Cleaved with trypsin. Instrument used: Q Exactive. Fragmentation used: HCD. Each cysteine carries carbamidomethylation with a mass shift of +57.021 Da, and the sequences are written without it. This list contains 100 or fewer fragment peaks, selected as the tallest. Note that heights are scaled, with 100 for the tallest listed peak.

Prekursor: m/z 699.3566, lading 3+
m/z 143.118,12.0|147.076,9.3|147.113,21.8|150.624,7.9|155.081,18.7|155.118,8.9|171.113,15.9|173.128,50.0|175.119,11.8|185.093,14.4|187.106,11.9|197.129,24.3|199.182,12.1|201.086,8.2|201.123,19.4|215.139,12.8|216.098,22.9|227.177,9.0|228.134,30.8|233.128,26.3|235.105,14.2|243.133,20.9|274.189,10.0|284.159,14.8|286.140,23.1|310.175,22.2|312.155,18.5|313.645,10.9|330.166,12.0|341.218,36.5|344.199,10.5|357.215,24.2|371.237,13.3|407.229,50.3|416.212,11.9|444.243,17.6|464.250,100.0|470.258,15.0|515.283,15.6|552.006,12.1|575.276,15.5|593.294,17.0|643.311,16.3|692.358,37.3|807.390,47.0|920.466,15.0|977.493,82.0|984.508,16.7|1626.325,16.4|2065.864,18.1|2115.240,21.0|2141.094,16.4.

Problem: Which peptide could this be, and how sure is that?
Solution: SLTNVQAEYLGLDVEGPYK
Confidence in the match: 99%
Other possibilities: -

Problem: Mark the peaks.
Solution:
- internal-LG-28, 143.12
- y2-17(2+), 147.08
- y1, 147.11
- internal-GP, 155.08
- internal-LG, 171.11
- a2, 173.13
- internal-LT-18, 197.13
- internal-AE, 201.09
- b2, 201.12
- internal-LT, 215.14
- internal-TN, 216.10
- internal-VQ, 228.13
- b3-18, 284.16
- internal-GLD, 286.14
- y2, 310.18
- y3, 407.23
- b4, 416.21
- y4, 464.25
- b5, 515.28
- y5-18, 575.28
- y5, 593.29
- y6, 692.36
- y7, 807.39
- y8, 920.47
- y9, 977.49